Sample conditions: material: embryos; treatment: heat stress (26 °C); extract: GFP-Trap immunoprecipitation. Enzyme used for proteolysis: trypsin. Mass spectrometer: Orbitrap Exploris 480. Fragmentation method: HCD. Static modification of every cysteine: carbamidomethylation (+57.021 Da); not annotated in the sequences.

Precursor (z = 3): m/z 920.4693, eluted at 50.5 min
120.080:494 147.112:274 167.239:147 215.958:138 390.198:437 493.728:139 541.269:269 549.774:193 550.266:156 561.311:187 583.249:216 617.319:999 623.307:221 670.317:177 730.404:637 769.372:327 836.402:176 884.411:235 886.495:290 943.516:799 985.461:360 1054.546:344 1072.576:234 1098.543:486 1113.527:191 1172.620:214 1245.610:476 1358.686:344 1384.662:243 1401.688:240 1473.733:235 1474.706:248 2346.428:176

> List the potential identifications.
GREPETVDTLFLDNTQGGVIGGINEK
Confidence: 0.99
Next best: nothing close

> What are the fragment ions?
617.319 y6
943.516 y10
730.404 y7
120.080 imm(F)
1098.543 b10
1245.610 b11
390.198 y3
985.461 b9
1358.686 b12
1054.546 y11-NH3
769.372 b7
886.495 y9
147.112 y1
541.269 b10-NH3++
1384.662 y14-NH3
1401.688 y14
884.411 b8
1473.733 b13
623.307 b11++
1172.620 y12
549.774 b10++
670.317 b6
836.402 b15-NH3++

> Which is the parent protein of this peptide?
Acidic leucine-rich nuclear phosphoprotein 32-related protein 2 (T19H12.2, O01615), residues 11 to 36.